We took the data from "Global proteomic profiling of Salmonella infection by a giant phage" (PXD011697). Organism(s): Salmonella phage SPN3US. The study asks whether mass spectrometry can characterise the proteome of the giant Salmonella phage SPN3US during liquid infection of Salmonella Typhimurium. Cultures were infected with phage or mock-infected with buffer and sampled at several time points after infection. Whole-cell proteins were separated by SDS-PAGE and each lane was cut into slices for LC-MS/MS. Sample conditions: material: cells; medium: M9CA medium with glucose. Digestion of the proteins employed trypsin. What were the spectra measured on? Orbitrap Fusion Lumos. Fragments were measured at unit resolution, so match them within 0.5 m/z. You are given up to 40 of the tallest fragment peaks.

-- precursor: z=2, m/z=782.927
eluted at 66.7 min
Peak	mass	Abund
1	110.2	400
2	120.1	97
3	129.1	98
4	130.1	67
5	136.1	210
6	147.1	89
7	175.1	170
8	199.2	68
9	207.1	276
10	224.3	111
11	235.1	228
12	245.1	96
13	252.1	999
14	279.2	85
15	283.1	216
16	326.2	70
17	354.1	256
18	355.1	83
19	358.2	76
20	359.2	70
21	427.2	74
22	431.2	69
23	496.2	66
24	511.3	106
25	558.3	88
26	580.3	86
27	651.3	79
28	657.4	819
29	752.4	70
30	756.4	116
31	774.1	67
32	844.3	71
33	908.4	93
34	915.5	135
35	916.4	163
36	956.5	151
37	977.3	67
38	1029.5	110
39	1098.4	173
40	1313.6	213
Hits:
* HNPFLSLVPEQGVK | 99%
Mods: none
Share of listed intensity explained: 48%
Bond coverage: 7 of 13
Observed mass: 1563.839 Da
Ion assignments: 252.1 (b2) | 657.4 (y6) | 235.1 (b2-NH3) | 1313.6 (y12) | 956.5 (y9) | 756.4 (y7) | 129.1 (y1-H2O) | 120.1 (Imm-F) | 908.4 (b8) | 147.1 (y1) | 651.3 (b12-H2O²⁺) | 431.2 (y4) | 774.1 (precursor-H2O²⁺) | 496.2 (b4)